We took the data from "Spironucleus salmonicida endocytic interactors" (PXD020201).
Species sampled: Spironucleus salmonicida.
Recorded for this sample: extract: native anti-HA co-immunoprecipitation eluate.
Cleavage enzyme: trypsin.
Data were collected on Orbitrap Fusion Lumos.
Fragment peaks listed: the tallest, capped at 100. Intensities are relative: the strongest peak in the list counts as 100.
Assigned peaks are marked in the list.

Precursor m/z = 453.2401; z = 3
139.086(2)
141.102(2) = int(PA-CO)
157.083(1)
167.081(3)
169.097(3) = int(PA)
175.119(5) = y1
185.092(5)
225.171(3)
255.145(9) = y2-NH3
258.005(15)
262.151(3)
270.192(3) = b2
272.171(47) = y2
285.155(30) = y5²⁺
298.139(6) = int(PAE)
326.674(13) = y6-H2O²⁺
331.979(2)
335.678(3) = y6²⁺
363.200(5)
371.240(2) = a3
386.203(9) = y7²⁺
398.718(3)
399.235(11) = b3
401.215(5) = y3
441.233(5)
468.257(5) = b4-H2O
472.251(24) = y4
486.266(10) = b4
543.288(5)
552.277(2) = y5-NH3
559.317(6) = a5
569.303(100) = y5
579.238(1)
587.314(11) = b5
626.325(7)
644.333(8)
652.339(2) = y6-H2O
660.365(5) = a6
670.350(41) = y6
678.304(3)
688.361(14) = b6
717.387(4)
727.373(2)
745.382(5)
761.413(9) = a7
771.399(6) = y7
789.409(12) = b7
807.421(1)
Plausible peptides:
* RIESTTTPAEPR: 99%
Formula: C56H96N18O21; Theoretical neutral mass: 1356.6997 Da; Precursor error: -0.9 ppm; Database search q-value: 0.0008; Protein match: Uncharacterized protein (SS50377_12728, V6LRE1); Protein positions: 172-183; Species: Spironucleus salmonicida; Neutral mass: 1356.698 Da; Residues whose order the peaks leave open: R1-I2